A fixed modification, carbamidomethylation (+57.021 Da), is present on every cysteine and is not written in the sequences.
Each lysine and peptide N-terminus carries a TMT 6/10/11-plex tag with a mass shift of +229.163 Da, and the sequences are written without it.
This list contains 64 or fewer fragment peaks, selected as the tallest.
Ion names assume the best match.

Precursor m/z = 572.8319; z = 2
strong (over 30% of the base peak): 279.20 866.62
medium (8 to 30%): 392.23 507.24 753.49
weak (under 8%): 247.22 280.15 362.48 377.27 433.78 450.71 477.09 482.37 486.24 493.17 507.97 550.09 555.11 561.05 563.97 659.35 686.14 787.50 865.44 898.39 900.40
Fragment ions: 279.20 -> y2, 392.23 -> y3, 486.24 -> b2, 563.97 -> precursor-H2O++, 659.35 -> y6, 753.49 -> b5, 866.62 -> b6
Potential peptides:
1) QQPGLLPY - 98%
Mods: only the fixed ones
Elemental formula: C51[13C]4H86N11[15N]O14
Precursor error: +0.1 ppm
Matched intensity: 83%
Protein match: G domain-containing protein (PAPYR_382, A0ABQ8UYD6)
Position in protein: 181-188
Observed mass: 1143.649 Da
Termini: one end was not made by the enzyme

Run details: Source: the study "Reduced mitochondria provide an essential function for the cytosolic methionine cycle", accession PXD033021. Origin (species): Paratrimastix pyriformis. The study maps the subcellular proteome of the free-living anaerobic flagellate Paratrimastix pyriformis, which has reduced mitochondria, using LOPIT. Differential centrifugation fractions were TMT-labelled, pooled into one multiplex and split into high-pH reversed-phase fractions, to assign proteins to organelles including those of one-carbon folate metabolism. Recorded for this sample: material: cells; tmt channels: differential centrifugation subcellular fractions (LOPIT). The protein sample was treated with trypsin for digestion. Acquisition details: instrument Orbitrap Fusion, fragmentation CID. Low-resolution MS/MS; allow 0.5 m/z on fragment masses.